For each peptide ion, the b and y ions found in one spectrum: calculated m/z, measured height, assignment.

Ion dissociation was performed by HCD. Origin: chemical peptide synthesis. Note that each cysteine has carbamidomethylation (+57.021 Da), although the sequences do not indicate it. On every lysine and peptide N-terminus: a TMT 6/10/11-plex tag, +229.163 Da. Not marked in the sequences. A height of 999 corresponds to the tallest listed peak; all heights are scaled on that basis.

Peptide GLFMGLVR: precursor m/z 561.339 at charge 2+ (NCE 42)
175.119 999 y1
274.187 70 y2
287.192 190 b1
387.271 20 y3
400.276 230 b2
444.293 70 y4
575.333 60 y5
678.385 130 b4
722.402 60 y6
735.406 539 b5
835.486 30 y7
848.490 170 b6

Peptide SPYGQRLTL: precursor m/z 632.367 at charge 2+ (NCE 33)
132.102 20 y1
233.150 180 y2
317.202 999 b1
346.234 20 y3
459.753 519 b6²⁺
474.269 70 y8²⁺
516.295 120 b7²⁺
566.819 290 b8²⁺
577.318 260 b3
634.340 120 b4
687.415 70 y6
762.398 110 b5
850.478 50 y7
947.531 819 y8

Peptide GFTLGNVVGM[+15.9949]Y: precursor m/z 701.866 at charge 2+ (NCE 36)
182.081 40 y1
287.192 10 b1
329.117 80 y2
386.138 50 y3
434.260 50 b2
535.308 150 b3
648.392 150 b4
705.413 200 b5
819.456 999 b6
918.525 420 b7
1017.593 100 b8
1074.615 80 b9

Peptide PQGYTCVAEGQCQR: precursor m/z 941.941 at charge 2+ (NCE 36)
175.119 420 y1
303.178 110 y2
327.223 30 b1
455.282 559 b2
463.208 130 y3
512.303 360 b3
591.267 60 y4
648.288 999 y5
675.366 410 b4
776.414 230 b5
777.331 130 y6
848.368 270 y7
936.445 440 b6
947.436 170 y8
1035.513 300 b7
1106.550 290 b8
1107.467 200 y9
1208.515 220 y10
1235.593 220 b9
1292.614 80 b10
1371.578 60 y11
1428.599 180 y12

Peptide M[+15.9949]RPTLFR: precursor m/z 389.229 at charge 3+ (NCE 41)
175.119 999 y1
317.190 80 y5²⁺
322.187 360 y2
366.207 20 b4²⁺
395.240 180 y6²⁺
422.749 180 b5²⁺
435.271 450 y3
536.319 380 y4
633.372 619 y5

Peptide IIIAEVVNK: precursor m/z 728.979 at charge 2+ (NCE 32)
343.254 999 b1
376.276 290 y1
456.338 849 b2
490.319 440 y2
569.422 619 b3
589.387 450 y3
640.460 350 b4
688.456 360 y4
769.502 519 b5
817.498 370 y5
868.570 370 b6
888.535 659 y6
967.639 240 b7
1001.619 549 y7
1081.682 80 b8
1114.703 609 y8

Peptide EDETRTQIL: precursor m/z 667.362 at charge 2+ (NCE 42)
132.102 200 y1
245.186 140 y2
359.213 360 b1
373.245 30 y3
430.719 310 b5²⁺
474.240 999 b2
481.243 250 b6²⁺
545.272 360 b7²⁺
601.814 120 b8²⁺
603.282 789 b3
630.393 220 y5
704.330 539 b4
731.441 470 y6
860.484 430 y7
961.479 70 b6
975.511 190 y8
1089.537 30 b7

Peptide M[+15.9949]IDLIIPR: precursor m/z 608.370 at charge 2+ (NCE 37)
175.119 330 y1
272.172 380 y2
377.206 70 b1
385.256 70 y3
498.340 60 y4
605.317 160 b3
611.424 999 y5
718.401 220 b4
726.451 140 y6
831.485 200 b5
839.535 210 y7
944.569 80 b6
1041.622 30 b7

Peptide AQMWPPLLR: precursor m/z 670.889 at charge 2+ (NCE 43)
175.119 859 y1
288.203 80 y2
298.200 10 y5²⁺
301.207 460 b1
429.266 859 b2
498.340 90 y4
560.306 999 b3
595.393 500 y5
746.386 529 b4
781.472 120 y6
843.438 20 b5
912.512 80 y7
1040.571 70 y8
1053.575 20 b7

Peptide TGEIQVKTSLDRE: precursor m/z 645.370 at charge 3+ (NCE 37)
148.060 40 y1
304.162 999 y2
331.218 170 b1
388.239 60 b2
419.188 50 y3
517.282 470 b3
532.273 30 y4
539.309 60 y7²⁺
588.843 70 y8²⁺
607.879 280 b7²⁺
619.305 70 y5
630.366 240 b4
652.872 50 y9²⁺
658.403 90 b8²⁺
701.919 90 b9²⁺
709.414 120 y10²⁺
720.352 80 y6
758.425 160 b5
802.446 90 y12²⁺
815.974 300 b11²⁺
857.493 50 b6
1077.610 30 y7
1176.679 10 y8

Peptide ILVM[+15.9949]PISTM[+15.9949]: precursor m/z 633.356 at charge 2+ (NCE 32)
166.053 380 y1
267.101 230 y2
343.254 60 b1
354.133 130 y3
456.338 140 b2
555.407 450 b3
564.270 90 y5
702.442 999 b4
799.495 40 b5
912.579 290 b6
999.611 100 b7
1100.659 20 b8

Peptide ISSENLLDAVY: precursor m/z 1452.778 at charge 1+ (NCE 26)
343.254 60 b1
430.286 30 b2
517.318 20 b3
646.361 90 b4
760.404 130 b5
873.488 300 b6
986.572 390 b7
1101.599 909 b8
1172.636 619 b9
1271.704 999 b10

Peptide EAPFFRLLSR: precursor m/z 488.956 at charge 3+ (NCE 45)
175.119 370 y1
262.151 140 y2
322.714 10 y5²⁺
359.213 470 b1
375.235 140 y3
396.248 20 y6²⁺
430.250 999 b2
469.782 10 y7²⁺
488.319 230 y4
489.274 110 b6²⁺
518.309 70 y8²⁺
527.303 110 b3
545.816 30 b7²⁺
553.827 90 y9²⁺
645.874 10 b9²⁺
674.371 200 b4
821.440 40 b5
1090.625 30 b7